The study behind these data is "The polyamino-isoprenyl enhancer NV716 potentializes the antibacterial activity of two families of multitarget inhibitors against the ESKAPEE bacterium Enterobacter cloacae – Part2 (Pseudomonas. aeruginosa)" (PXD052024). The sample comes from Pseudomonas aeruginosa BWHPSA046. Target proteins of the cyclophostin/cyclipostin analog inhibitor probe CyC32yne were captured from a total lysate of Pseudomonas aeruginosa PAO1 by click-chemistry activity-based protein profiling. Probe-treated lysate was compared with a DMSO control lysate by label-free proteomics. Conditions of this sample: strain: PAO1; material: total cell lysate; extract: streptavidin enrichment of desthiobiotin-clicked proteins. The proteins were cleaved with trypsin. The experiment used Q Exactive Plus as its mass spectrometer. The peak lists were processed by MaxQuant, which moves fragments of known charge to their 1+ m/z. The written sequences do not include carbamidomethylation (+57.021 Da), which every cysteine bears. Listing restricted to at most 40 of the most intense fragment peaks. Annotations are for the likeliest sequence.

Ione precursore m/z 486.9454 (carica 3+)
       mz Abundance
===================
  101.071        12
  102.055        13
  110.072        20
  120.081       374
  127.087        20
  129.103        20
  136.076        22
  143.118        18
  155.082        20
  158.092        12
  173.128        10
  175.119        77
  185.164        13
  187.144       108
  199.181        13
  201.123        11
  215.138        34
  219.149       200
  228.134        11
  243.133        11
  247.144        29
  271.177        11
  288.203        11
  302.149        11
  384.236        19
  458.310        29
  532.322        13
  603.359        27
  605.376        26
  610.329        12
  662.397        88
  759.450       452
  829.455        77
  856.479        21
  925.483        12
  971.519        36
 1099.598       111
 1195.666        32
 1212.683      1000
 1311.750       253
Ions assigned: {"E immonium": 102.055, "F immonium": 120.081, "y1-NH3": 158.092, "y1": 175.119, "a2": 219.149, "int. LN": 228.134, "b2": 247.144, "y2-NH3": 271.177, "y2": 288.203, "int. LNR": 384.236, "y4": 532.322, "y5": 603.359, "y7": 829.455, "y9": 1099.598, "y10-NH3": 1195.666, "y10": 1212.683, "y11": 1311.750}
Best match: FVLNRPEAPFLR
Match probability: 0.99
Mods: none
Molecular formula: C69H107N19O16
Calculated mass: 1457.8143 Da
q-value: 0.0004
Source protein: Di/tripeptide-binding protein 4 (dppA4, A0A0H2ZGV7)
Species: Pseudomonas aeruginosa
Measured neutral mass: 1457.814 Da
Order not shown by the fragments: N4-R5, P6-E7, P9-F10